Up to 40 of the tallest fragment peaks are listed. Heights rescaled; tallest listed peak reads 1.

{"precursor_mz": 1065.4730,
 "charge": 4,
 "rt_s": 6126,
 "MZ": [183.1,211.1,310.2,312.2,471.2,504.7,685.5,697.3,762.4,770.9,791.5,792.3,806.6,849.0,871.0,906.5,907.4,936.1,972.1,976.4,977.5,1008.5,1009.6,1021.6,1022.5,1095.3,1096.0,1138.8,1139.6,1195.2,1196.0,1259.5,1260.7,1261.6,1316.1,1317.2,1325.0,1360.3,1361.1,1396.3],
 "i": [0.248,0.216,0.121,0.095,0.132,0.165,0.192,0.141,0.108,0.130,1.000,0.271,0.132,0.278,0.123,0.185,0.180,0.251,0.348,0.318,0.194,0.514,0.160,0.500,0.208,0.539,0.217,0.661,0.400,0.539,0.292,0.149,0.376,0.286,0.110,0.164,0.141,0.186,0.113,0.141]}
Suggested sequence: DKQVSSESDPEGPIAAQMLSFVMDDPDFESDESDTQRR
ID confidence: probable, 90%
Modified residues: none | Chemical formula: C176H272N48O71S2 | Error: +0.9 ppm | Share of listed intensity explained: 60% | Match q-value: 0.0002 | From protein: Rab-like protein 6 (Rabl6, Q5U3K5) | Position in protein: 546-583
Fragment assignments:
mz,ion
471.2,b4
685.5,y11++
762.4,y6
770.9,b15++
791.5,y13++
806.6,b16++
849.0,y14++
906.5,y15++
936.1,b18++
972.1,y16++
976.4,b9
977.5,b9 isotope
1021.6,y17++
1095.3,y29+++ or y18++
1138.8,y19++
1195.2,y20++
1259.5,b12
1260.7,y21++
1325.0,y22++
1360.3,y23++

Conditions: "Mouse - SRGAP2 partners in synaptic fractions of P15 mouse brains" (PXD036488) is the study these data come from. Biological source: Mus musculus. Proteins were digested with trypsin. Spectra were recorded on Orbitrap Fusion using HCD fragmentation. Fragment tolerance: 0.5 m/z.